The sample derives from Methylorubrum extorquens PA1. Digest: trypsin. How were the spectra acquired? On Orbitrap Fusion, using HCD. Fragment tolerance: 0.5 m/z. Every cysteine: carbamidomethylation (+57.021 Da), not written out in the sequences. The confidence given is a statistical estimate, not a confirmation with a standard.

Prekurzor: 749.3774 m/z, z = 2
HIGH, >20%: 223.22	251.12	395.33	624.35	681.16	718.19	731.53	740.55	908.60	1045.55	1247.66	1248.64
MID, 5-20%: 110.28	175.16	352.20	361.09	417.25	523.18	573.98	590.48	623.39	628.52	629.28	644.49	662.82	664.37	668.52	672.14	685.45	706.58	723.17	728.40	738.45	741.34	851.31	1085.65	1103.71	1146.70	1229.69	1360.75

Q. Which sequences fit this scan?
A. HLTTHGLDIDGYR
Chance of being right: 0.99

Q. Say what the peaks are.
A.
175.16 → y1
395.33 → y3
623.39 → y5
738.45 → y6
908.60 → y8
1045.55 → y9
1146.70 → y10
573.98 → y10^2+
1247.66 → y11
624.35 → y11^2+
1360.75 → y12
681.16 → y12^2+
251.12 → b2
352.20 → b3
590.48 → b5
1103.71 → b10
1229.69 → y11-18
672.14 → y12-18^2+
1085.65 → b10-18
223.22 → a2
740.55 → prec-18^2+
1248.64 → y11 13C

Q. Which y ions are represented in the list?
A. y1, y3, y5, y6, y8, y9, y10, y11 and y12.

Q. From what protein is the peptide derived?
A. Transcriptional regulator, Ros/MucR family (TK0001_0853, A0A1P8QNA9), residues 91 to 103 (not unique: other genes encoding it, 1).

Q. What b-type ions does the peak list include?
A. b2, b3, b5 and b10.

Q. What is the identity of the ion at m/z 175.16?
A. m/z 175.16 is labelled y1, which refers to the last residue (R), charge 1+.